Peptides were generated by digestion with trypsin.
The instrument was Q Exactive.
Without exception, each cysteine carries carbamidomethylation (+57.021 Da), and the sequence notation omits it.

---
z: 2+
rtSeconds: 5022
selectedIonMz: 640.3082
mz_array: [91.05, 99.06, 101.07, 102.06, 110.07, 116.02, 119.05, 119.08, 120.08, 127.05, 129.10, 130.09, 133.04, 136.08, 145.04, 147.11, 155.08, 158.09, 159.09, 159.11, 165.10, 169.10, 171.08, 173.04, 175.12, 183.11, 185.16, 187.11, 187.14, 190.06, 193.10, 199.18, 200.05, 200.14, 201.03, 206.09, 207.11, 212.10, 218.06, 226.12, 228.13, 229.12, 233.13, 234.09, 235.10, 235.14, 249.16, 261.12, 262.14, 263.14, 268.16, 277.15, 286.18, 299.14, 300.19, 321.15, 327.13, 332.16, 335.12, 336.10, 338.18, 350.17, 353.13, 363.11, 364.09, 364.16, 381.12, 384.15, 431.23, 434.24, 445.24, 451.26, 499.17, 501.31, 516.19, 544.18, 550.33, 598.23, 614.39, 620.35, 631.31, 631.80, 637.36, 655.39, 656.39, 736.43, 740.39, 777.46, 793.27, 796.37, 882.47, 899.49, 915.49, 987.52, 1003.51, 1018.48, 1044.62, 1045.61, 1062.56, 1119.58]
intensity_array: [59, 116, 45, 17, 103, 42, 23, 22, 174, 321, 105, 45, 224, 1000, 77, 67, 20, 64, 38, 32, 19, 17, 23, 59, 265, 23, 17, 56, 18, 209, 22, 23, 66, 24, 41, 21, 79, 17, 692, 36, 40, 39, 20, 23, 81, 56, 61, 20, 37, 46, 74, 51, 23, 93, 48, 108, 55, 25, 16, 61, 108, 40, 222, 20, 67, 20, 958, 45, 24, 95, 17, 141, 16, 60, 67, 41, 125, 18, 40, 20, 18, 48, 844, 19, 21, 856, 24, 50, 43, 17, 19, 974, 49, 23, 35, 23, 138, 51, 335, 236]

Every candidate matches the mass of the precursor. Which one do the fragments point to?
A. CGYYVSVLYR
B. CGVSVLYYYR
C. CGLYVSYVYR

A; CGYYVSVLYR.

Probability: 99%
Fragment ions: 133.04 is a1+; 136.08 is Imm-Y; 158.09 is y1-NH3+; 159.11 is internal VS-CO; 169.10 is internal VS-H2O; 175.12 is y1+; 187.11 is internal VS; 190.06 is a2+; 200.05 is b2-H2O+; 218.06 is b2+; 235.14 is internal YV-CO; 249.16 is internal LY-CO; 263.14 is internal YV; 268.16 is internal VSV-H2O; 277.15 is internal LY; 286.18 is internal VSV; 299.14 is internal YY-CO; 300.19 is internal SVL; 321.15 is y2-NH3+; 327.13 is internal YY; 332.16 is internal YVS-H2O; 338.18 is y2+; 350.17 is internal YVS; 353.13 is a3+; 363.11 is b3-H2O+; 381.12 is b3+; 384.15 is internal GYY; 434.24 is y3-NH3+; 451.26 is y3+; 516.19 is a4+; 544.18 is b4+; 550.33 is y4+; 631.80 is prec-NH3++; 637.36 is y5+; 736.43 is y6+; 882.47 is y7-NH3+; 899.49 is y7+; 1062.56 is y8+; 1119.58 is y9+